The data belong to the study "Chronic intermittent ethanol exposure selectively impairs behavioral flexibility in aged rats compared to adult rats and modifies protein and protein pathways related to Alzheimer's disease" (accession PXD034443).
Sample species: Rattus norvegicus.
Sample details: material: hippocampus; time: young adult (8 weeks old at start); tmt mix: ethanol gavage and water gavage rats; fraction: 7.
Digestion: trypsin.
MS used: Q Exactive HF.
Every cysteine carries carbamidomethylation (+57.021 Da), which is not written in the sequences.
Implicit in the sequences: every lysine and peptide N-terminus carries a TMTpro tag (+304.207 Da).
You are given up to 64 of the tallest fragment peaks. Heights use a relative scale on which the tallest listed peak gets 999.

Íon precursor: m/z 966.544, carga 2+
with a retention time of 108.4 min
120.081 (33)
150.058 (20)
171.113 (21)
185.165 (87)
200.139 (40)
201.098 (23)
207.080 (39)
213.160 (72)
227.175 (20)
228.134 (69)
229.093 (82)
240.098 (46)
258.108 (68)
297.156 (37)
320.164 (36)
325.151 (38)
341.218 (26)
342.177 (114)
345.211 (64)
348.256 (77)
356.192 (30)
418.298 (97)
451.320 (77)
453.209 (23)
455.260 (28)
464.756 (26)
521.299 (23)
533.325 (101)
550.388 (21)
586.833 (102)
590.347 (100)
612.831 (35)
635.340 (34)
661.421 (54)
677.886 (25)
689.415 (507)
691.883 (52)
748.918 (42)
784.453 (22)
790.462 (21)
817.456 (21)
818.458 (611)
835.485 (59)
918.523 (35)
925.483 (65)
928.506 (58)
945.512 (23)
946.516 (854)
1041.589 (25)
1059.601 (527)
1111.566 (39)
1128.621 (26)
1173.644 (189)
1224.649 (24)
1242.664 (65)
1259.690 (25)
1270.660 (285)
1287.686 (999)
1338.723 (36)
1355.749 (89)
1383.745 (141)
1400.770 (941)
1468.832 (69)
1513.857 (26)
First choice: IDGVEQLNNILVIGM [99%]
Formula: C79[13C]7H147N19[15N]2O26S
Monoisotopic mass: 1931.0722 Da
Bonds covered: 14 of 14
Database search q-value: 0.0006
Observed mass: 1931.073 Da
Cleavage: one end was not made by the enzyme
Order taken from the database: none
Peaks accounted for:
120.081 (33) <unassigned>
150.058 (20) <y1>
171.113 (21) <IG internal>
185.165 (87) <LV-CO internal>
200.139 (40) <LN-CO internal>
201.098 (23) <NN-CO internal>
207.080 (39) <y2>
213.160 (72) <LV internal>
227.175 (20) <IL internal>
228.134 (69) <LN internal>
229.093 (82) <NN internal>
240.098 (46) <EQ-H2O internal>
258.108 (68) <EQ internal>
297.156 (37) <unassigned>
320.164 (36) <y3>
325.151 (38) <unassigned>
341.218 (26) <NIL internal>
342.177 (114) <LNN internal>
345.211 (64) <unassigned>
348.256 (77) <unassigned>
356.192 (30) <QLN internal>
418.298 (97) <b1>
451.320 (77) <unassigned>
453.209 (23) <unassigned>
455.260 (28) <LNNI internal>
464.756 (26) <unassigned>
521.299 (23) <unassigned>
533.325 (101) <b2>
550.388 (21) <unassigned>
586.833 (102) <unassigned>
590.347 (100) <b3>
612.831 (35) <unassigned>
635.340 (34) <unassigned>
661.421 (54) <a4>
677.886 (25) <unassigned>
689.415 (507) <b4>
691.883 (52) <unassigned>
748.918 (42) <unassigned>
784.453 (22) <unassigned>
790.462 (21) <a5>
817.456 (21) <unassigned>
818.458 (611) <b5>
835.485 (59) <unassigned>
918.523 (35) <a6>
925.483 (65) <unassigned>
928.506 (58) <b6-H2O>
945.512 (23) <unassigned>
946.516 (854) <b6>
1041.589 (25) <b7-H2O>
1059.601 (527) <b7>
1111.566 (39) <unassigned>
1128.621 (26) <unassigned>
1173.644 (189) <b8>
1224.649 (24) <unassigned>
1242.664 (65) <unassigned>
1259.690 (25) <a9>
1270.660 (285) <b9-NH3>
1287.686 (999) <b9>
1338.723 (36) <unassigned>
1355.749 (89) <unassigned>
1383.745 (141) <b10-NH3>
1400.770 (941) <b10>
1468.832 (69) <unassigned>
1513.857 (26) <b11>